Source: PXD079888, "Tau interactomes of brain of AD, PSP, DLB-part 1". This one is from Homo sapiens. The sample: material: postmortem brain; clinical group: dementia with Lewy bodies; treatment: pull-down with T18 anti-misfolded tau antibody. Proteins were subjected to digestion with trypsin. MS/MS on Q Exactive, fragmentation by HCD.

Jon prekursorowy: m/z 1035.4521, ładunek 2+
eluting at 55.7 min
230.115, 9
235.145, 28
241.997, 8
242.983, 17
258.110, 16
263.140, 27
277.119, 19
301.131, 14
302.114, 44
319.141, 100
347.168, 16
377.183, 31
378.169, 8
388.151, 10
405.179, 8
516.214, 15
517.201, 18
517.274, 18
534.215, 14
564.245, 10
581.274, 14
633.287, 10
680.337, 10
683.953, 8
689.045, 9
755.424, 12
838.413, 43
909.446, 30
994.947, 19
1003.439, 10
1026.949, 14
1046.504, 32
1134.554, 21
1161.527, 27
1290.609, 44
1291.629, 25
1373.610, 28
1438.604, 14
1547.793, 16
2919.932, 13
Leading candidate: QEFEVM[Oxidation]EDHAGTYGLGDR [99%]
Modified residues: oxidation on M6 | Precursor error: +4.8 ppm | Intensity explained: 46% | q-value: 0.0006 | Taxon: Homo sapiens | Order not shown by the fragments: Q1-E2, M6-E7, G11-T12, G14-L15, G16-R18
Peaks accounted for:
230.115, 9 "a2"
235.145, 28 "n/a"
241.997, 8 "n/a"
242.983, 17 "n/a"
258.110, 16 "b2"
263.140, 27 "n/a"
277.119, 19 "internal-EF"
301.131, 14 "n/a"
302.114, 44 "n/a"
319.141, 100 "n/a"
347.168, 16 "y3"
377.183, 31 "a3"
378.169, 8 "n/a"
388.151, 10 "b3-NH3"
405.179, 8 "b3"
516.214, 15 "b4-H2O"
517.201, 18 "b4-NH3"
517.274, 18 "y5"
534.215, 14 "b4"
564.245, 10 "n/a"
581.274, 14 "y11(2+)"
633.287, 10 "b5"
680.337, 10 "y6"
683.953, 8 "n/a"
689.045, 9 "n/a"
755.424, 12 "n/a"
838.413, 43 "y8"
909.446, 30 "y9"
994.947, 19 "n/a"
1003.439, 10 "n/a"
1026.949, 14 "prec-NH3(2+)"
1046.504, 32 "y10"
1134.554, 21 "n/a"
1161.527, 27 "y11"
1290.609, 44 "n/a"
1291.629, 25 "n/a"
1373.610, 28 "y13-CH4SO"
1438.604, 14 "n/a"
1547.793, 16 "n/a"
2919.932, 13 "n/a"